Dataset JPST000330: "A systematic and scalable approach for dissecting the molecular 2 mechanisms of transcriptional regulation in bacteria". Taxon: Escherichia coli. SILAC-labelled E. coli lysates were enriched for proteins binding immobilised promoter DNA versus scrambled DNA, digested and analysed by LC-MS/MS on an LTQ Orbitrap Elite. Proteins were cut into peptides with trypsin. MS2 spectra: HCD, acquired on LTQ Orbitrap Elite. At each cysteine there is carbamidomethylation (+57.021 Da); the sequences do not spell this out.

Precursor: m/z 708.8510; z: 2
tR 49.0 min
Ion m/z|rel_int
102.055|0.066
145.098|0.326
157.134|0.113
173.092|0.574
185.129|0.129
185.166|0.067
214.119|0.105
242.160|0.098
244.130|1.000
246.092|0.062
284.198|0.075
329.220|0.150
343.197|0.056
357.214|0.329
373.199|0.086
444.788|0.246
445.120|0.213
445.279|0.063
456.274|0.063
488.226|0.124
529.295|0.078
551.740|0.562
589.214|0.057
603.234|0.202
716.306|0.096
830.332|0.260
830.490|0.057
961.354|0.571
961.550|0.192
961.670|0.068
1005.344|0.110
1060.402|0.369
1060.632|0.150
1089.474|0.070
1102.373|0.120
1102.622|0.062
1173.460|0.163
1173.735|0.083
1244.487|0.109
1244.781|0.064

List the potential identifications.
TAALVMNIDDMSK(+8.01)
Confidence: confident

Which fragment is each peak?
a2 = 145.098, b2 = 173.092, y2 = 242.160, b3 = 244.130, internal ALV = 284.198, a4 = 329.220, b4 = 357.214, y3 = 373.199, y4 = 488.226